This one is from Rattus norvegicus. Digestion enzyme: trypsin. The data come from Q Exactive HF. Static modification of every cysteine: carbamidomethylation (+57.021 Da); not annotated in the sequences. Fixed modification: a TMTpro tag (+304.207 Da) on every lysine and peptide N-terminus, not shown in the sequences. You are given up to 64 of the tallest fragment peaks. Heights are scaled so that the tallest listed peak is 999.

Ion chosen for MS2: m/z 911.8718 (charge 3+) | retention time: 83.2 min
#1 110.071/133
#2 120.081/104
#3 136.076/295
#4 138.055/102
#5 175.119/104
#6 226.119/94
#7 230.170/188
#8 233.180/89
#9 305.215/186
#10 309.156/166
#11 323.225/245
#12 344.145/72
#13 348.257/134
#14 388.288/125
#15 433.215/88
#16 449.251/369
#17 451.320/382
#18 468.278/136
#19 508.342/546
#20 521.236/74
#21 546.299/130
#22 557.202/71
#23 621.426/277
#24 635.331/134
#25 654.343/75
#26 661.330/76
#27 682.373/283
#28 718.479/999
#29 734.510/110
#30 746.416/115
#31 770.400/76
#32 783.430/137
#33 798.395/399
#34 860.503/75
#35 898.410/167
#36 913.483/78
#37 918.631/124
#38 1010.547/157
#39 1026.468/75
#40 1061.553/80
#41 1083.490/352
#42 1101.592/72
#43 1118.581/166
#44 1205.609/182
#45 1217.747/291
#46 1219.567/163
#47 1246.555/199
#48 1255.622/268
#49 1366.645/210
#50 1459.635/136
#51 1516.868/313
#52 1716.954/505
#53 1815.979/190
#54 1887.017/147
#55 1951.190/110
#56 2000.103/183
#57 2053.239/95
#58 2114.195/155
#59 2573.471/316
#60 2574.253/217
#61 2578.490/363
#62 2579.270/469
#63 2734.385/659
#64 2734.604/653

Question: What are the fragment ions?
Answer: y1 451.320 | y2 508.342 | y3 621.426 | y4 734.510 | y6 918.631 | y9 1217.747 | y13 1951.190 | b1 468.278 | b3 682.373 | b8 1516.868 | b11 1815.979 | b12 1887.017 | b13 2000.103 | imm. F 120.081 | imm. Y 136.076 | intact tag 305.215

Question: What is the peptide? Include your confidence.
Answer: YVDTPFGKPSDALILGK
Confidence in the match: near certain